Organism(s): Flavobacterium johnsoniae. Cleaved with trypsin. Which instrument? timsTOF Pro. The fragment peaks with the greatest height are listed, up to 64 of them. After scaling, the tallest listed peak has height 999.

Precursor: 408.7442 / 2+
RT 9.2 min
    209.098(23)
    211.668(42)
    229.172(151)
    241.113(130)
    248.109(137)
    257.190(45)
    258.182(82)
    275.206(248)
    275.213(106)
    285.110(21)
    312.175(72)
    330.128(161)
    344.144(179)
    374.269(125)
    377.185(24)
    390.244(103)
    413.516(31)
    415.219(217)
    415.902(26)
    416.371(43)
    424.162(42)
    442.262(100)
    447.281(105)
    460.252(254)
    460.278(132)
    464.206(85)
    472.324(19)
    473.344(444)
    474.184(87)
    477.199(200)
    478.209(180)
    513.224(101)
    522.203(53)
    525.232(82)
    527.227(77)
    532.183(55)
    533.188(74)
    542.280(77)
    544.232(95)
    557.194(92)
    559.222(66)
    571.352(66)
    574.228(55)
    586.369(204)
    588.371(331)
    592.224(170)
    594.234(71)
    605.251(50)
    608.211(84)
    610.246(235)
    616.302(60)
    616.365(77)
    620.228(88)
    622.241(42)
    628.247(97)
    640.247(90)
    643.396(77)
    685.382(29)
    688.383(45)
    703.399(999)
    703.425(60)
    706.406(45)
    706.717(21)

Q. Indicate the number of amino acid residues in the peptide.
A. A total of 7 residues.

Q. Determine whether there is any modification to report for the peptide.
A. No modification to report.

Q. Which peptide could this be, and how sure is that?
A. LDDVVKK (very strong)

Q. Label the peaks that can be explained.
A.
m/z 275.206: y2
m/z 374.269: y3
m/z 473.344: y4
m/z 588.371: y5
m/z 703.399: y6
m/z 344.144: b3
m/z 542.280: b5
m/z 258.182: y2-NH3
m/z 571.352: y5-NH3
m/z 685.382: y6-H2O
m/z 330.128: DDV internal
m/z 442.262: DVVK internal

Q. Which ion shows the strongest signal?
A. The peak at m/z 703.399 belongs to y6, i.e. the last 6 residues (DDVVKK), charge 1+.